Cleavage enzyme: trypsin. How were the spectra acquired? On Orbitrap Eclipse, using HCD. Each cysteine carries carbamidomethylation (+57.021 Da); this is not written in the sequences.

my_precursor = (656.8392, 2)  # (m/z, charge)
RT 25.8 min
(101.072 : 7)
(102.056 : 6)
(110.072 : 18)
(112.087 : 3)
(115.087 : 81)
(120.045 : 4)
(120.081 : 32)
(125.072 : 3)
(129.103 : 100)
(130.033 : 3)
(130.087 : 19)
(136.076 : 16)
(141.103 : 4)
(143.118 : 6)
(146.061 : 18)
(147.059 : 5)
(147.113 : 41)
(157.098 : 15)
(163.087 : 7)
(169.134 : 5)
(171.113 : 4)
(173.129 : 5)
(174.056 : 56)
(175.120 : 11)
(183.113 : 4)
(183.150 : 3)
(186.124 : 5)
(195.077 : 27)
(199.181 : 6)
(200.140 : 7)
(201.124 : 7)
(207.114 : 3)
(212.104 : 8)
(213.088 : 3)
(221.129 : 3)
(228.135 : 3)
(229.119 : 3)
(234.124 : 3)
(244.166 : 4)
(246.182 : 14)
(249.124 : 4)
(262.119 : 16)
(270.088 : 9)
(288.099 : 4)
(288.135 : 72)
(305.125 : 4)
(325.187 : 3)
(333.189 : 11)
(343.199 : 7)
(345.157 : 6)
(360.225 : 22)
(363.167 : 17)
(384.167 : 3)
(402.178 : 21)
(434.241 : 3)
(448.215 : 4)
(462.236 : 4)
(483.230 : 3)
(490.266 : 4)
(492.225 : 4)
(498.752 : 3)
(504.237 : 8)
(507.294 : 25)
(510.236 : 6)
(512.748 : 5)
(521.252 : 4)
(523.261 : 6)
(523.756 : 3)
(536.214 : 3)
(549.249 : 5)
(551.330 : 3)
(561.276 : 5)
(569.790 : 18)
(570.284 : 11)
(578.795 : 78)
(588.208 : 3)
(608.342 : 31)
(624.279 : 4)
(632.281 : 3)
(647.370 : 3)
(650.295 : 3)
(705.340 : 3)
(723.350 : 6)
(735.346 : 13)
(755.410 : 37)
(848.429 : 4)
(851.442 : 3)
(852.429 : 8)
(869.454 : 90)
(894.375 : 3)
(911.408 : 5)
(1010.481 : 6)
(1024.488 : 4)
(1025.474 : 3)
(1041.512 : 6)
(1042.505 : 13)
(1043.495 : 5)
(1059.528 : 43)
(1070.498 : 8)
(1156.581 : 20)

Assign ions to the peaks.
a2 = 129.103, y7 = 869.454, y9^2+ = 578.795, internal PW[Trp->Kynurenin] = 288.135, y8 = 1059.528, y1 = 147.113, y6 = 755.410, imm. F = 120.081, y5 = 608.342, y4 = 507.294, y3 = 360.225, internal PW[Trp->Kynurenin]N = 402.178, y9 = 1156.581, y1-NH3 = 130.087, y9-H2O^2+ = 569.790, internal NFT = 363.167, internal NF = 262.119, b2 = 157.098, y2 = 246.182, y8-NH3 = 1042.505, y9-NH3^2+ = 570.284, y7-NH3 = 852.429, y3-NH3 = 343.199, internal NFT-H2O = 345.157, internal NFTF = 510.236, y8-H2O = 1041.512, internal PW[Trp->Kynurenin]NF = 549.249, internal W[Trp->Kynurenin]N = 305.125, internal FT = 249.124, y4-NH3 = 490.266, internal TFNV = 462.236, y7-H2O = 851.442, internal FT-CO = 221.129, internal NF-CO = 234.124, internal PW[Trp->Kynurenin]NFT = 650.295, b6 = 705.340

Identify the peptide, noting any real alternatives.
  GVPW[Trp->Kynurenin]NFTFNVK | 90%

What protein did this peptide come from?
Protein 4.1 (EPB41, P11171), residues 277 to 287.

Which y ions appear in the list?
y1, y2, y3, y4, y5, y6, y7, y8 and y9.

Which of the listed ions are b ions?
b2 and b6.

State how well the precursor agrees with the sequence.
Error +2.0 ppm vs. calculated m/z 656.8379.